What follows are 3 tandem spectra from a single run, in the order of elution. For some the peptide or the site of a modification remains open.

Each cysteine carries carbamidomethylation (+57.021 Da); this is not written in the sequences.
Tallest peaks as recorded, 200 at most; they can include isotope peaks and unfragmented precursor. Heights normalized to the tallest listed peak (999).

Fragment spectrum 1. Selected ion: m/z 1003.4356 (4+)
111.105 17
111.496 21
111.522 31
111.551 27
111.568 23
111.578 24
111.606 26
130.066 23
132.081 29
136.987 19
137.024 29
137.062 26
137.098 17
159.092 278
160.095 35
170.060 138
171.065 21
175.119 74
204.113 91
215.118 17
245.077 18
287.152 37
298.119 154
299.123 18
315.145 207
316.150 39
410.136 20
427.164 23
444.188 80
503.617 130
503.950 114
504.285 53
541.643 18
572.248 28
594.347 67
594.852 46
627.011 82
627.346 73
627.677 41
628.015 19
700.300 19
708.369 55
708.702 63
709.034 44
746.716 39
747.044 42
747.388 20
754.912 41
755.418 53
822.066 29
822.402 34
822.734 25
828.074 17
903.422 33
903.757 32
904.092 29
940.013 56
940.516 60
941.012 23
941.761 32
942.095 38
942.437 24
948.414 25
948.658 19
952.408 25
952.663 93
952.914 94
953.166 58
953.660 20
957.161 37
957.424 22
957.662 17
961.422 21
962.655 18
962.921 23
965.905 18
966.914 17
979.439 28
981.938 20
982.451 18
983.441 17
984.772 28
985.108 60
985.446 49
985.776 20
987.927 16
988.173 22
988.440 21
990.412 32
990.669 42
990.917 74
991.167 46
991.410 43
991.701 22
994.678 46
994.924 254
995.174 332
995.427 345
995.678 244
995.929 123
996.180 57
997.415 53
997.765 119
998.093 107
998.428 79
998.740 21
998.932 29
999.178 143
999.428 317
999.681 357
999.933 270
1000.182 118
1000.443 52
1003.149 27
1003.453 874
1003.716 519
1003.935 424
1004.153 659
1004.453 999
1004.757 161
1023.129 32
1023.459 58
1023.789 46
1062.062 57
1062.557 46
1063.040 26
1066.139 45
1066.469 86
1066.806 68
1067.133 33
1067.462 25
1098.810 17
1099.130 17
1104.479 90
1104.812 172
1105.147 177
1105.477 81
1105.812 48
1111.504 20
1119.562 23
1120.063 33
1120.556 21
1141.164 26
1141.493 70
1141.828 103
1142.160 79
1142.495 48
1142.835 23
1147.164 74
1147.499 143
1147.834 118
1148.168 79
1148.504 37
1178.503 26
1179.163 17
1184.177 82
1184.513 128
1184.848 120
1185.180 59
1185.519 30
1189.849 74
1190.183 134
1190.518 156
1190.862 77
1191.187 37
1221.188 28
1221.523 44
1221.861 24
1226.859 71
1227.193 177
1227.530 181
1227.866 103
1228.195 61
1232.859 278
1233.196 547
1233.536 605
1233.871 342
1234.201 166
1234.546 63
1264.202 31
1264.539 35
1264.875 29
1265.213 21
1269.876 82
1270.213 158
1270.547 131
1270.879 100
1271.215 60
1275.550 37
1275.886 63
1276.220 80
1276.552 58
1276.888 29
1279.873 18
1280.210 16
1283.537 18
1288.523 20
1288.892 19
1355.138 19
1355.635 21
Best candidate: WQEQQDEDED(-h2o)EDEDDEDEQIPSHPPRRPSHGKR
Certainty: 0.10
Other possibilities: WQEQQDEDEDED(-h2o)EDDEDEQIPSHPPRRPSHGKR - 0.10; WQEQQDEDEDEDED(-h2o)DEDEQIPSHPPRRPSHGKR - 0.10; WQEQQD(-h2o)EDEDEDEDDEDEQIPSHPPRRPSHGKR - 0.10
Fragment ions for the first candidate:
175.119,y(1) +R
594.347,y(10) 2+
754.912,y(13) 2+ +PSH
503.617,y(13) 3+
940.013,y(16) 2+ +EQI
627.011,y(16) 3+
1062.062,y(18) 2+ +ED
708.369,y(18) 3+
1119.562,y(19) 2+ +D
746.716,y(19) 3+
828.074,y(21) 3+ +ED
941.761,y(24) 3+ +D(-h2o)ED
984.772,y(25) 3+ +E
1023.129,y(26) 3+ +D
1066.139,y(27) 3+ +E
1104.479,y(28) 3+ +D
1147.164,y(29) 3+ +Q
1189.849,y(30) 3+ +Q
1232.859,y(31) 3+ +E
1275.550,y(32) 3+ +Q
315.145,b(2) +WQ
444.188,b(3) +E
572.248,b(4) +Q
700.300,b(5) +Q
298.119,b(2)-NH3
427.164,b(3)-NH3
287.152,a(2)
999.178,parent-NH3 4+
159.092,immonium W
160.095,immonium W iso1
299.123,b(2)-NH3 iso1
316.150,b(2) iso1
503.950,y(13) 3+ iso1
504.285,y(13) 3+ iso2
594.852,y(10) 2+ iso1
627.346,y(16) 3+ iso1
627.677,y(16) 3+ iso2
628.015,y(16) 3+ iso3
708.702,y(18) 3+ iso1
709.034,y(18) 3+ iso2
747.044,y(19) 3+ iso1
755.418,y(13) 2+ iso1
940.516,y(16) 2+ iso1
941.012,y(16) 2+ iso2
942.095,y(24) 3+ iso1
942.437,y(24) 3+ iso2
985.108,y(25) 3+ iso1
985.446,y(25) 3+ iso2
985.776,y(25) 3+ iso3
999.428,parent-NH3 4+ iso1
999.681,parent-NH3 4+ iso2
999.933,parent-NH3 4+ iso3
1023.459,y(26) 3+ iso1
1023.789,y(26) 3+ iso2
1062.557,y(18) 2+ iso1
1066.469,y(27) 3+ iso1
1066.806,y(27) 3+ iso2
1067.133,y(27) 3+ iso3
1104.812,y(28) 3+ iso1
1105.147,y(28) 3+ iso2
1105.477,y(28) 3+ iso3
1120.063,y(19) 2+ iso1
1120.556,y(19) 2+ iso2
1147.499,y(29) 3+ iso1
1147.834,y(29) 3+ iso2
1148.168,y(29) 3+ iso3
1190.183,y(30) 3+ iso1
1190.518,y(30) 3+ iso2
1190.862,y(30) 3+ iso3
1233.196,y(31) 3+ iso1
1233.536,y(31) 3+ iso2
1233.871,y(31) 3+ iso3
1275.886,y(32) 3+ iso1
1276.220,y(32) 3+ iso2
1276.552,y(32) 3+ iso3

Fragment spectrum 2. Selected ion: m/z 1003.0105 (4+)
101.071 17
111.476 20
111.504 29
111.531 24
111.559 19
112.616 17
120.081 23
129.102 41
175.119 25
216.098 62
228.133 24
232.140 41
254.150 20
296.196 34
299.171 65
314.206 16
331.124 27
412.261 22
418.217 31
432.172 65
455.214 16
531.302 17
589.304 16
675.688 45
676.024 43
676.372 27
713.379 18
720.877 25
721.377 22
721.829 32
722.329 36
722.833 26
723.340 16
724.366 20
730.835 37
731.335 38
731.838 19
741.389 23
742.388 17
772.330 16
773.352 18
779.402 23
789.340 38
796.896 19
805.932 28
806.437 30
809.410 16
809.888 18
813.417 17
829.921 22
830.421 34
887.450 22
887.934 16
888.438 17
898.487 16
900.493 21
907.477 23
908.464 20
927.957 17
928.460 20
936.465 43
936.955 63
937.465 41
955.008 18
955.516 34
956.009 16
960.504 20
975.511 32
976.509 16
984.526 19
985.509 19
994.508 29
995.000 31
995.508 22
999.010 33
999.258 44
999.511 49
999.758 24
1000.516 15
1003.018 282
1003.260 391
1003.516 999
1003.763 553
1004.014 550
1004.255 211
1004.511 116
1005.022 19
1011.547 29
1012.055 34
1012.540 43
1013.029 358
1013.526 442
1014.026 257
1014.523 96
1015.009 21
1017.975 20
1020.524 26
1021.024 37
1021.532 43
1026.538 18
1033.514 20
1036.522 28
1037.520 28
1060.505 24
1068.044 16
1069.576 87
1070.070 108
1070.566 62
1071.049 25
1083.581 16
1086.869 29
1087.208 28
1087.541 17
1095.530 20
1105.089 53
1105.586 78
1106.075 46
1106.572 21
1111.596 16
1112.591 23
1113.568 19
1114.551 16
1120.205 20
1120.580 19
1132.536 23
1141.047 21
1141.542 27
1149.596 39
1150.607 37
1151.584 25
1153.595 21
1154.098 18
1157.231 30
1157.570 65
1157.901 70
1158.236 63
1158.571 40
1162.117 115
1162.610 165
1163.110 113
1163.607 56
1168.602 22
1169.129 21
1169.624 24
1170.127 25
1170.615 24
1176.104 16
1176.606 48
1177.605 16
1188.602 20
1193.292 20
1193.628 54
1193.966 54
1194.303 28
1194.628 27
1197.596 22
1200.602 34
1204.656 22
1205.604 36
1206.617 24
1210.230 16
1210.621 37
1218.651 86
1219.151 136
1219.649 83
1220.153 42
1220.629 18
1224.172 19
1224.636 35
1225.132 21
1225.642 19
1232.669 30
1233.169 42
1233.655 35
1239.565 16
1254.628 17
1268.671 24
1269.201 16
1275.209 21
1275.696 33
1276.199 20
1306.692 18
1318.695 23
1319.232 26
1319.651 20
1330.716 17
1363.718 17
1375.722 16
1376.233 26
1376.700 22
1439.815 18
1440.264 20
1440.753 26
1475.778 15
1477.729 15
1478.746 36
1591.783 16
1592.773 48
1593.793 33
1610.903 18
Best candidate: TNDTPM(ox)IGTLAGANSLLNALPEEVIQHTFNLKSQQAR
Certainty: 0.35
Fragment ions:
175.119,y(1) +R
589.304,y(5)
1013.029,y(17) 2+
675.688,y(17) 3+
1069.576,y(18) 2+ +L
713.379,y(18) 3+
1105.089,y(19) 2+ +A
1162.117,y(20) 2+ +N
1218.651,y(21) 2+ +L
1375.722,y(24) 2+ +NSL
1193.292,y(33) 3+
216.098,b(2) +TN
331.124,b(3) +D
432.172,b(4) +T
789.340,b(7) +PM(ox)I
1060.505,b(10) +GTL
720.877,y(12)-NH3 2+
1153.595,y(20)-NH3 2+
1003.018,parent 4+
296.196,SLL-H2O internal
299.171,LNA internal
314.206,SLL internal
455.214,PEEV internal
101.071,immonium Q
120.081,immonium F
676.024,y(17) 3+ iso1
721.377,y(12)-NH3 2+ iso1
1003.260,parent 4+ iso1
1003.516,parent 4+ iso2
1003.763,parent 4+ iso3
1013.526,y(17) 2+ iso1
1014.026,y(17) 2+ iso2
1014.523,y(17) 2+ iso3
1070.070,y(18) 2+ iso1
1070.566,y(18) 2+ iso2
1105.586,y(19) 2+ iso1
1154.098,y(20)-NH3 2+ iso1
1162.610,y(20) 2+ iso1
1163.110,y(20) 2+ iso2
1163.607,y(20) 2+ iso3
1193.628,y(33) 3+ iso1
1193.966,y(33) 3+ iso2
1194.303,y(33) 3+ iso3
1219.151,y(21) 2+ iso1
1219.649,y(21) 2+ iso2
1220.153,y(21) 2+ iso3
1376.233,y(24) 2+ iso1

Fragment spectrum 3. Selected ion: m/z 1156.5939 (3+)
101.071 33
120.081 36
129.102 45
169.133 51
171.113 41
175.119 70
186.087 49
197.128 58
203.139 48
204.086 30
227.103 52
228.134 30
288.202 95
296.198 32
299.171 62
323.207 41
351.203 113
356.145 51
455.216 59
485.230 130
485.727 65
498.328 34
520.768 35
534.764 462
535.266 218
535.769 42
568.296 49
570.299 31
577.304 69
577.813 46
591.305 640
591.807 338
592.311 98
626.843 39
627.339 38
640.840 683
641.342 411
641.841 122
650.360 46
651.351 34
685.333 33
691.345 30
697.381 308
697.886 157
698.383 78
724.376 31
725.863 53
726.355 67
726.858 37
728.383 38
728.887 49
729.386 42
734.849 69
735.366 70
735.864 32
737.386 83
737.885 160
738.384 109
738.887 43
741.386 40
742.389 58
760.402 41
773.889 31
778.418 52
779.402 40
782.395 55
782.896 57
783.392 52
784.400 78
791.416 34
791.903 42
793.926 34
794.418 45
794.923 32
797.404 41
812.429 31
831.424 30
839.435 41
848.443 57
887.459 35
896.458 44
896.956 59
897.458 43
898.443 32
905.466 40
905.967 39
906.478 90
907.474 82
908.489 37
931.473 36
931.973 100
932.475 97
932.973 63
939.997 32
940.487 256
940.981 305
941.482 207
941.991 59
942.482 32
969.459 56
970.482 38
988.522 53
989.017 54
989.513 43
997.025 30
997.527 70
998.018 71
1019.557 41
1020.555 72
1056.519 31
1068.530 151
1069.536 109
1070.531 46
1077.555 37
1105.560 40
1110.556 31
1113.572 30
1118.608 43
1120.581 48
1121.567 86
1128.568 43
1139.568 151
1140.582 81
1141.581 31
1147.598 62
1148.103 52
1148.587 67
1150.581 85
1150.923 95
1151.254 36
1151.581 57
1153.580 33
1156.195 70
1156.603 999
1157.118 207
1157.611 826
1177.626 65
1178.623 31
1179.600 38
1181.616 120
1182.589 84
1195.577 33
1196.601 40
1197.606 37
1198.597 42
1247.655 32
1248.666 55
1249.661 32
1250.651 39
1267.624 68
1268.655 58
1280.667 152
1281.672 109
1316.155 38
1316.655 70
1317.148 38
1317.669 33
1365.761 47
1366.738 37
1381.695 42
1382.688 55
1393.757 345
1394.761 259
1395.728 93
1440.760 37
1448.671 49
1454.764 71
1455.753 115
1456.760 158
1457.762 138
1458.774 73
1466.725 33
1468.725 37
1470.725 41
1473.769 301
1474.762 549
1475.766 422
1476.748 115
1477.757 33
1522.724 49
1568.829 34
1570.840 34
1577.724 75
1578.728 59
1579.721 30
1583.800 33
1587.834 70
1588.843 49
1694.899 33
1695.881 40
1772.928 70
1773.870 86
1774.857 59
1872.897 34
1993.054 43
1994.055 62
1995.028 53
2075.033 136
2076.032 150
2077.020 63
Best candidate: TNDRPSIGNLAGANSLLN(deam)ALPEEVIQQTFNLR with an M+1 precursor
Certainty: 0.55
Other possibilities: TNDRPSIGNLAGAN(deam)SLLN(deam)ALPEEVIQQTFNLR - 0.30
Fragment ions for the first candidate:
175.119,y(1) +R
288.202,y(2) +L
650.360,y(5) +TFN
778.418,y(6) +Q
906.478,y(7) +Q
1019.557,y(8) +I
1118.608,y(9) +V
1247.655,y(10) +E
1473.769,y(12) +PE
737.386,y(12) 2+
793.926,y(13) 2+ +L
1772.928,y(15) +N(deam)A
1568.829,y(29) 2+
784.400,b(7)
1068.530,b(10) +GNL
534.764,b(10) 2+
1139.568,b(11) +A
570.299,b(11) 2+
1196.601,b(12) +G
1267.624,b(13) +A
1381.695,b(14) +N
691.345,b(14) 2+
1468.725,b(15) +S
734.849,b(15) 2+
791.416,b(16) 2+ +L
1694.899,b(17) +L
905.466,b(18) 2+ +N(deam)
1994.055,b(20) +AL
997.527,b(20) 2+
1110.556,b(22) 2+ +PE
760.402,y(6)-H2O
1455.753,y(12)-H2O
1456.760,y(12)-NH3
728.383,y(12)-H2O 2+
728.887,y(12)-NH3 2+
1121.567,b(11)-H2O
725.863,b(15)-H2O 2+
726.355,b(15)-NH3 2+
782.395,b(16)-H2O 2+
782.896,b(16)-NH3 2+
839.435,b(17)-NH3 2+
896.458,b(18)-H2O 2+
896.956,b(18)-NH3 2+
931.973,b(19)-H2O 2+
988.522,b(20)-H2O 2+
1150.581,parent-NH3 3+
299.171,NLA internal
356.145,PEE internal
455.216,PEEV internal
568.296,PEEVI internal
101.071,immonium Q
120.081,immonium F
535.266,b(10) 2+ iso1
535.769,b(10) 2+ iso2
726.858,b(15)-NH3 2+ iso1
729.386,y(12)-NH3 2+ iso1
737.885,y(12) 2+ iso1
738.384,y(12) 2+ iso2
738.887,y(12) 2+ iso3
783.392,b(16)-NH3 2+ iso1
897.458,b(18)-NH3 2+ iso1
905.967,b(18) 2+ iso1
907.474,y(7) iso1
932.475,b(19)-H2O 2+ iso1
932.973,b(19)-H2O 2+ iso2
989.017,b(20)-H2O 2+ iso1
989.513,b(20)-H2O 2+ iso2
1020.555,y(8) iso1
1069.536,b(10) iso1
1070.531,b(10) iso2
1150.923,parent-NH3 3+ iso1
1151.254,parent-NH3 3+ iso2
1151.581,parent-NH3 3+ iso3
1197.606,b(12) iso1
1248.666,y(10) iso1
1249.661,y(10) iso2
1382.688,b(14) iso1
1457.762,y(12)-NH3 iso1
1458.774,y(12)-NH3 iso2
1474.762,y(12) iso1
1475.766,y(12) iso2

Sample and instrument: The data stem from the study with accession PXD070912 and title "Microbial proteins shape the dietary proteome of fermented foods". Sample conditions: material: tempeh; extract: SDS lysate, S-Trap tryptic peptides. Protease for the digest: trypsin. Instrument and fragmentation method: Orbitrap Exploris 480, HCD.